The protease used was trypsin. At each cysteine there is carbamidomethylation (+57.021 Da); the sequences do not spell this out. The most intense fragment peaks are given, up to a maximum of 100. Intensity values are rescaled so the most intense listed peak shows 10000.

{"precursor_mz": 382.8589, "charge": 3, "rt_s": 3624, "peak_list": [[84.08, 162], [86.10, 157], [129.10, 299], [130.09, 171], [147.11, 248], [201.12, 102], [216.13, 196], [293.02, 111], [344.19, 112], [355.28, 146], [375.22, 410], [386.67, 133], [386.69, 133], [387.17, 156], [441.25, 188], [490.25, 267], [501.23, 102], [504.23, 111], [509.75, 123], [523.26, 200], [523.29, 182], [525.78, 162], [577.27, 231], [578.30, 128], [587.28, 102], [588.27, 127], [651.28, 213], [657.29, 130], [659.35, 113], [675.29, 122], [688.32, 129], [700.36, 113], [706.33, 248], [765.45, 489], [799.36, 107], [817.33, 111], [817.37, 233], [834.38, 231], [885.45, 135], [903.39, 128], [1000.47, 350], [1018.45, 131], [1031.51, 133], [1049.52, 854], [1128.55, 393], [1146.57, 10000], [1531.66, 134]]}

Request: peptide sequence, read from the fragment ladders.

The precursor is at m/z 382.8589, its charge is 3+, and its neutral mass is 1145.555 Da.

y series (read from the C-terminus; start 19.018, water plus a proton):
y1 147.11: +128.09 = K
y3 375.22: +228.11 = maybe D + L/I, or E + V, or M + P; order not shown
y4 490.25: +115.03 = D
y5 577.27: +87.02 = S
y6 706.33: +129.06 = E
y7 834.38: +128.05 = Q
y9 1049.52: +215.14 = maybe K + S; order not shown
From the last y ion up to MH+: 97.04 = P

b series | from N-terminus | start H+ (1.007):
b? 441.25: +440.24 = an unread stretch
b? 885.45: +444.20 = an unread stretch
b? 1000.47: +115.02 = D
From the final b ion to the whole peptide (MH+ minus water): 128.08 = K

The complement of y 375.22 lies 113.10 from b 885.45: L/I

From these steps alone: P[215.14 Da]QESDLDK. Read L as L or I.

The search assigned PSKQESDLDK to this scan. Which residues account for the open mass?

- SK: calculated 215.127, observed 215.14
Its calculated mass is 1145.556 Da, and the precursor gives 1145.555.

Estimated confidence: almost certain
Assigned peaks:
* 129.10 = y1-H2O
* 130.09 = y1-NH3
* 147.11 = y1
* 375.22 = y3
* 386.67 = b7^2+
* 441.25 = b4
* 490.25 = y4
* 577.27 = y5
* 688.32 = y6-H2O
* 706.33 = y6
* 817.37 = y7-NH3
* 834.38 = y7
* 885.45 = b8
* 1000.47 = b9
* 1031.51 = y9-H2O
* 1049.52 = y9
* 1146.57 = precursor